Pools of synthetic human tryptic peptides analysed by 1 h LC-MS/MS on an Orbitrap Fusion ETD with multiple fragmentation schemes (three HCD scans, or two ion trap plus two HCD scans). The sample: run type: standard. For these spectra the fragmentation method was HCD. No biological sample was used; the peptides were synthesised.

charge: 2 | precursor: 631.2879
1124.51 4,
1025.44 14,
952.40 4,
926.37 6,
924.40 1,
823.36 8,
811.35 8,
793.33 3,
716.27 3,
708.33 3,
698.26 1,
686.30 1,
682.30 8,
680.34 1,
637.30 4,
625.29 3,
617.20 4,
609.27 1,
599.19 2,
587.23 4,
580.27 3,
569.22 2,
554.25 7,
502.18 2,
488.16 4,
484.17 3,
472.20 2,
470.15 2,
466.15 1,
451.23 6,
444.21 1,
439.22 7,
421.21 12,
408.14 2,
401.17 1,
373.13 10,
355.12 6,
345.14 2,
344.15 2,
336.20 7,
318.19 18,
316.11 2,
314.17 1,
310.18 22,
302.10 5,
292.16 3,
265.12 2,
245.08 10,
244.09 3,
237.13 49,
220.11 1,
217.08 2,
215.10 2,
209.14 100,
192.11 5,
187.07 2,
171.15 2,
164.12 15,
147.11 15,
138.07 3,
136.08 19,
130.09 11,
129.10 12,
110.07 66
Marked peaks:
147.11  y1+
310.18  y2+
439.22  y3+
554.25  y4+
625.29  y5+
682.30  y6+
811.35  y7+
926.37  y8+
1025.44  y9+
1124.51  y10+
237.13  b2+
336.20  b3+
451.23  b4+
580.27  b5+
637.30  b6+
708.33  b7+
823.36  b8+
952.40  b9+
129.10  y1-H2O+
130.09  y1-NH3+
292.16  y2-H2O+
421.21  y3-H2O+
793.33  y7-H2O+
318.19  b3-H2O+
209.14  a2+
924.40  a9+
187.07  int(EG)
215.10  int(VD)
217.08  int(DE-CO)
244.09  int(GAD)
245.08  int(DE)
302.10  int(DEG)
314.17  int(VVD)
316.11  int(ADE)
344.15  int(VDE)
373.13  int(DEGA)
408.14  int(DEY)
110.07  imm. H
136.08  imm. Y
Candidate sequences:
1. HVVDEGADEYK: confident
Monoisotopic mass: 1260.5622 Da; Matched intensity: 87%; Cleavages seen: 10 of 10; Order taken from the database: none